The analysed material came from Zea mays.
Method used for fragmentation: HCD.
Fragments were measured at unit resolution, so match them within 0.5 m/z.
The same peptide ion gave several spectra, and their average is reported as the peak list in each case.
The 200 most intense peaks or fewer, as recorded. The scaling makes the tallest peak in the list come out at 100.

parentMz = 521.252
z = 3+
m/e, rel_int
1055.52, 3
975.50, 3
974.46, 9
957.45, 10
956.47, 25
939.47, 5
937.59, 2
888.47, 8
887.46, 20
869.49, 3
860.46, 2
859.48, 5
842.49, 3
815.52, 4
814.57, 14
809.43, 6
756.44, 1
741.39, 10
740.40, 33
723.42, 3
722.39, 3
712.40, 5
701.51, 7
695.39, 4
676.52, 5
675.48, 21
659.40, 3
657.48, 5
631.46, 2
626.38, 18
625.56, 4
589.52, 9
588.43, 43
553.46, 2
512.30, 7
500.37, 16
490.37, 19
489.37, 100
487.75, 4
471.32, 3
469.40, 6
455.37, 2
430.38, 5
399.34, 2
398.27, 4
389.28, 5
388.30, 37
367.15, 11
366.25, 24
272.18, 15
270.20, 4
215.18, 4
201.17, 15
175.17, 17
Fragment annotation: 175.17 -> y1 +R | 388.30 -> y4 +VGG | 489.37 -> y5 +T | 588.43 -> y6 +V | 675.48 -> y7 +S | 366.25 -> b3 +DIH | 626.38 -> b5 +ME | 740.40 -> b6 +N | 887.46 -> b7 +F | 974.46 -> b8 +S | 487.75 -> b8^2 | 215.18 -> y2-NH3 | 272.18 -> y3-NH3 | 471.32 -> y5-H2O | 722.39 -> b6-H2O | 869.49 -> b7-H2O | 956.47 -> b8-H2O | 1055.52 -> b9-H2O | 201.17 -> a2 | 712.40 -> a6 | 389.28 -> y4+i | 490.37 -> y5+i | 589.52 -> y6+i | 676.52 -> y7+i | 741.39 -> b6+i | 888.47 -> b7+i | 957.45 -> b8-H2O+i | 975.50 -> b8+i
Suggested sequence: DIHMENFSVTVGGR (prob. 99%)
Modified residues: none | Elemental formula: C66H104N20O22S | Monoisotopic mass: 1560.7355 Da | Matched intensity: 78% | Bond coverage: 8 of 13 | Order taken from the database: D1-H3, M4-E5, V11-G13